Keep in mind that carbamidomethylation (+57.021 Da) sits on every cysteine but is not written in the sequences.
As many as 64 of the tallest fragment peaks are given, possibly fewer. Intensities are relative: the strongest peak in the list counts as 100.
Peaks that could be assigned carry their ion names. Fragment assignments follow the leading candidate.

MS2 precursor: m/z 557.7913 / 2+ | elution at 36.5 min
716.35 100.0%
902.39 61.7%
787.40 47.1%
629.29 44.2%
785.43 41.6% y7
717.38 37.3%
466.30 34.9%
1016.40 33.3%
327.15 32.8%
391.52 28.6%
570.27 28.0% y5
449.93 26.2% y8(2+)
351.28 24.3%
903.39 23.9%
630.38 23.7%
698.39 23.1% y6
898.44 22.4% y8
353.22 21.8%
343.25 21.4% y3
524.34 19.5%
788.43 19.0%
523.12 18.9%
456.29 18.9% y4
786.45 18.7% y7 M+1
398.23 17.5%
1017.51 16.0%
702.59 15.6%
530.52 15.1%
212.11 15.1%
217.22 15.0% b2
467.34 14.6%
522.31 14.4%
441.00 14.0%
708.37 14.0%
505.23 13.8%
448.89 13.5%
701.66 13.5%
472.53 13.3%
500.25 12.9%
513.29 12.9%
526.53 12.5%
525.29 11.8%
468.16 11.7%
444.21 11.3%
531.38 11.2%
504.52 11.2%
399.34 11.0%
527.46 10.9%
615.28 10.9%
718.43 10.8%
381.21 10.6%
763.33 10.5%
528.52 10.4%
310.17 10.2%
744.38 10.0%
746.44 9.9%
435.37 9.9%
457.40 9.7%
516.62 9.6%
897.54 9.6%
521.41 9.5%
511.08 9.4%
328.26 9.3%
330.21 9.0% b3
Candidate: SELSQNISAR[Label:13C(6)15N(4)]
How sure: very strong
Mods: a heavy SILAC label on R10
Elemental formula: C38[13C]6H77N11[15N]4O18
Calculated mass: 1113.5654 Da
Intensity explained: 18%
Source protein: WD repeat-containing protein 11 (WDR11, Q9BZH6)
Organism: Homo sapiens
Order not fixed by the main ion series: S1-E2, S8-R10

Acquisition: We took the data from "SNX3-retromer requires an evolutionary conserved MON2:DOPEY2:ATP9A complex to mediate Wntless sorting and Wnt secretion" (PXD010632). The sample under study is from Homo sapiens. Conditions of this sample: strain: RPE-1; material: cell lysate; extract: GFP nanotrap immunoprecipitation; silac channels: GFP (light), GFP-SNX3 (medium), GFP-SNX12 (heavy). Digestion of the proteins employed trypsin. Instrument: LTQ Orbitrap Velos, CID. Fragment tolerance: 0.5 m/z.